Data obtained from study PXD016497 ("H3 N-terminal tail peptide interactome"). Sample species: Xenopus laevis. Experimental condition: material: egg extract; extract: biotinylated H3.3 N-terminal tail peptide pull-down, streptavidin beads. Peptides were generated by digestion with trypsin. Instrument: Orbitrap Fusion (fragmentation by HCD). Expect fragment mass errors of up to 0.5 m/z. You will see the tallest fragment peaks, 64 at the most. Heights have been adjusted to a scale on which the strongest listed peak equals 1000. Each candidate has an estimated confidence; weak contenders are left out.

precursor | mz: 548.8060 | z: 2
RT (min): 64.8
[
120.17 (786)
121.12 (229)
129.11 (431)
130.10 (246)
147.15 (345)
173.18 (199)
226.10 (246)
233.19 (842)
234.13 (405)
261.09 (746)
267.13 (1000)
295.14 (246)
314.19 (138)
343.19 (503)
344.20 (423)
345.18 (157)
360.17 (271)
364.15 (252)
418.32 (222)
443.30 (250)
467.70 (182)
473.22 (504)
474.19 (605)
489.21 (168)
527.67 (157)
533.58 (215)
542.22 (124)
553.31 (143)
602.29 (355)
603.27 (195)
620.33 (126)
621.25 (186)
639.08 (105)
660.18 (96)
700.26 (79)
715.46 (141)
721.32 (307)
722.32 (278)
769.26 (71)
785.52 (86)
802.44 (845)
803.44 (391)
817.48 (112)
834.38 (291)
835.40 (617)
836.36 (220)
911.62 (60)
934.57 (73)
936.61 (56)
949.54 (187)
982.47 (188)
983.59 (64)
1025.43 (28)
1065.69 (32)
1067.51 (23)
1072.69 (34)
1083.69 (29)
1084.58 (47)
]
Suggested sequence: FFSIIEVNK (likely, 65%); or FFSLIEVNK (unlikely, 30%)
These differ only by I and L, which have the same mass.
Annotated peaks under the best match: 129.11 y1-H2O+; 147.15 y1+; 261.09 y2+; 267.13 a2+; 295.14 b2+; 343.19 y3-NH3+; 360.17 y3+; 364.15 b3-H2O+; 489.21 y4+; 602.29 y5+; 715.46 y6+; 802.44 y7+; 803.44 y7+ iso1; 949.54 y8+